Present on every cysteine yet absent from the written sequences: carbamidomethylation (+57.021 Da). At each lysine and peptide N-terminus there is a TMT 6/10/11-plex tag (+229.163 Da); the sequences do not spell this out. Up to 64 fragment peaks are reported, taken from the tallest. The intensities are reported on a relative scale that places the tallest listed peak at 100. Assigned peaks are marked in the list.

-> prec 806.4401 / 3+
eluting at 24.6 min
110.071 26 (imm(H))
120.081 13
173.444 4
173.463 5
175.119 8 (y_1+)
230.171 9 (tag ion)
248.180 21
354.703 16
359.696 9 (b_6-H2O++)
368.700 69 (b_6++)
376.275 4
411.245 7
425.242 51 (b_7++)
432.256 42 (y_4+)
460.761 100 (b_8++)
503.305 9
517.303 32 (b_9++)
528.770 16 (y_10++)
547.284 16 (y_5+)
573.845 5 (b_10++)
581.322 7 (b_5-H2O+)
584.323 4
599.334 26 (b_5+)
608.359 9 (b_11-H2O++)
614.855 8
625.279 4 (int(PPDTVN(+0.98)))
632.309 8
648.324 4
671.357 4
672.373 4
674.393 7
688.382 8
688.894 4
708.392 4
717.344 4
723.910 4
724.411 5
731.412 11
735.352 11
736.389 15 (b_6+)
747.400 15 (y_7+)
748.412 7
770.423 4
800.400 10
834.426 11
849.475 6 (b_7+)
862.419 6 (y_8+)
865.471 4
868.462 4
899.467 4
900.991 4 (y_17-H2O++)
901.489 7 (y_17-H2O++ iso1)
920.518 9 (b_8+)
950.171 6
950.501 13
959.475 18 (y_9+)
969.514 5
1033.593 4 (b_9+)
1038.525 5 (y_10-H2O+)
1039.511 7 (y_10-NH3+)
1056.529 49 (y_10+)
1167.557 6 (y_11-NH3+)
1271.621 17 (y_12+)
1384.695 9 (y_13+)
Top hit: GGGPTHLAILSQPPDTVN(+0.98)GSLR (confidence 0.99)
Theoretical neutral mass: 2416.2913 Da; Precursor error: +3.0 ppm; Precursor neutral mass: 2416.298 Da; Residues the ladder does not order: G1-T5, S11-Q12, T16-V17, G19-L21

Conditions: The sample was taken from Arabidopsis thaliana. Sample details: material: seedling. Protease: trypsin. These are HCD spectra acquired on Q Exactive.